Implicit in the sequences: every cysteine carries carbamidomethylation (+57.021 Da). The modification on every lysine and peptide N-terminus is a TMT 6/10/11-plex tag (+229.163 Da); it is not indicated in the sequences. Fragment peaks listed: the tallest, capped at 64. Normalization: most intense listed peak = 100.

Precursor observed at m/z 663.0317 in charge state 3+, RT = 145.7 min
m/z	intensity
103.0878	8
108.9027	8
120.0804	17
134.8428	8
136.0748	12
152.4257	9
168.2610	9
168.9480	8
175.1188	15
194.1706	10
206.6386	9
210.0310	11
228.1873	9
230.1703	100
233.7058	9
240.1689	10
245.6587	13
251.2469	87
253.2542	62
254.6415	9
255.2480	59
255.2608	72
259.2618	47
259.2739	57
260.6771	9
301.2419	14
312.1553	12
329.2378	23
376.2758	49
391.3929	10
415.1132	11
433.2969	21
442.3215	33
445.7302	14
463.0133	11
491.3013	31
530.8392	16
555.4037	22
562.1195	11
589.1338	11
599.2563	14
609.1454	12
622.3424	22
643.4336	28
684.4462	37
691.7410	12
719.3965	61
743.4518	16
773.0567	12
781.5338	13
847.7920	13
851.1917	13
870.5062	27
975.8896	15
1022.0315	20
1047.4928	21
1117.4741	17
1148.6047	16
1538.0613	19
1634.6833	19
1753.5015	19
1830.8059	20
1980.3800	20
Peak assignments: whole tag = 230.1703, y(4) = 719.3965, y(1) = 376.2758, b(4) = 684.4462, b(2) = 442.3215, y(2) = 491.3013, b(6) = 870.5062, b(1) = 329.2378, y(3) = 622.3424, b(3) = 555.4037, a(1) = 301.2419, internal PVD = 312.1553
Assignment: VLLEADSPVDPMDK
Assignment confidence: near certain, 99%
PTMs: only the fixed ones
Bonds covered: 9 of 13
From protein: Ion transport domain-containing protein (MGAL_10B009015, A0A8B6GIP7)
Residues: 669-682
Taxon: Mytilus galloprovincialis
Order taken from the database: A5-D6, S7-D10

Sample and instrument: The sample material stems from Mytilus galloprovincialis. The sample: material: oocytes; multiplexed conditions: seawater control, DMSO 1.5 M, ethylene glycol 1.5 M, each cryoprotectant with flash freezing or monitored slow freezing; fraction: 3. Proteins were proteolysed with trypsin. The data come from LTQ Orbitrap Elite.